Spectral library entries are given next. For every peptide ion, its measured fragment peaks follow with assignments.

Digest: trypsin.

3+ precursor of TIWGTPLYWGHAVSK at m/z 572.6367
101.070: I = 11
110.071: I = 6 <imm(H)>
120.081: I = 17
132.081: I = 4
136.076: I = 13 <imm(Y)>
143.112: I = 10
147.113: I = 11 <y1>
159.090: I = 35 <imm(W)>
171.113: I = 11 <int AV>
183.145: I = 12
187.144: I = 100 <a2>
197.129: I = 5 <b2-H2O>
199.148: I = 5
201.123: I = 9
211.144: I = 11 <int PL>
215.139: I = 12 <b2>
221.129: I = 6
229.119: I = 4
234.145: I = 16 <y2>
244.112: I = 11
254.149: I = 3
259.140: I = 12
272.162: I = 4
283.238: I = 4
286.141: I = 4
294.181: I = 3
305.181: I = 5
336.118: I = 3
345.156: I = 7 <int WGT>
368.217: I = 4
374.208: I = 4 <int PLY>
401.243: I = 3
404.246: I = 4 <y4>
445.223: I = 5
468.243: I = 7
499.236: I = 5
519.222: I = 8
536.260: I = 4
554.270: I = 6
597.302: I = 17
708.319: I = 10
725.349: I = 21
735.428: I = 24
784.411: I = 24 <y7>
825.408: I = 4
872.418: I = 18
924.471: I = 5
947.473: I = 27 <y8>
955.449: I = 3
973.466: I = 7
1012.471: I = 7
1012.479: I = 9
1027.521: I = 3
1030.485: I = 21
1060.564: I = 10 <y9>
1125.568: I = 6
1157.610: I = 27 <y10>
1157.614: I = 26
1240.645: I = 8 <y11-H2O>
1258.651: I = 5 <y11>
1297.678: I = 4 <y12-H2O>
1315.678: I = 5 <y12>
1466.726: I = 4
1484.739: I = 6 <y13-NH3>
Confidence in the match: 99%

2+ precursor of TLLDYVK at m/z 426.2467
101.070: I = 9
110.071: I = 3
120.080: I = 7
129.101: I = 20 <y1-H2O>
130.080: I = 5
136.076: I = 27 <imm(Y)>
143.111: I = 11
147.112: I = 15 <y1>
157.133: I = 6
159.091: I = 2
169.133: I = 4
171.120: I = 7
175.119: I = 2
183.119: I = 7
185.128: I = 6
187.144: I = 100 <a2>
197.129: I = 2 <b2-H2O>
199.173: I = 6
201.131: I = 14
204.133: I = 2
215.139: I = 15 <b2>
218.152: I = 1
227.174: I = 2 <int LL>
229.118: I = 6 <int LD>
235.144: I = 4 <int YV-CO>
246.183: I = 13 <y2>
251.102: I = 2 <int DY-CO>
255.140: I = 2
263.138: I = 2 <int YV>
279.096: I = 5 <int DY>
284.194: I = 2
310.177: I = 3 <y5-H2O++>
337.162: I = 3
342.202: I = 3 <int LLD>
362.203: I = 5
381.209: I = 4
383.732: I = 5
392.183: I = 23 <int LDY>
409.266: I = 14
524.271: I = 13 <y4>
637.354: I = 54 <y5>
653.370: I = 10
750.440: I = 8 <y6>
766.455: I = 7
Confidence in the match: 98%

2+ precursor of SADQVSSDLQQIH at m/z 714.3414
101.070: I = 6 <imm(Q)>
110.071: I = 3 <imm(H)>
129.097: I = 9
133.061: I = 9
147.095: I = 2
156.081: I = 18
159.076: I = 19 <b2>
174.160: I = 3
187.084: I = 3
211.108: I = 1
213.124: I = 2
216.098: I = 1 <int DQ-CO>
240.110: I = 2
242.163: I = 3
244.093: I = 35 <int DQ>
257.125: I = 3 <int QQ>
261.156: I = 14
269.158: I = 10 <y2>
274.104: I = 19 <b3>
291.130: I = 18
298.136: I = 8
315.135: I = 6
343.153: I = 5
367.124: I = 2
370.210: I = 4 <int LQQ>
374.166: I = 4 <a4>
397.220: I = 10 <y3>
402.162: I = 28 <b4>
438.199: I = 3
456.210: I = 7
466.193: I = 4
473.237: I = 8 <a5>
484.208: I = 7 <b5-NH3>
501.229: I = 12 <b5>
508.253: I = 5 <y4-NH3>
525.280: I = 7 <y4>
531.237: I = 5
572.266: I = 3
630.309: I = 2
638.362: I = 12 <y5>
659.300: I = 12
685.356: I = 3
727.362: I = 2
736.360: I = 3 <y6-NH3>
753.387: I = 12 <y6>
758.363: I = 4
772.385: I = 13
790.321: I = 2 <b8>
840.421: I = 24 <y7>
871.448: I = 4
891.429: I = 2
909.433: I = 9
927.453: I = 100 <y8>
1026.522: I = 34 <y9>
1136.571: I = 5 <y10-H2O>
1137.548: I = 5 <y10-NH3>
1154.582: I = 2 <y10>
1269.610: I = 4 <y11>
Confidence in the match: 99%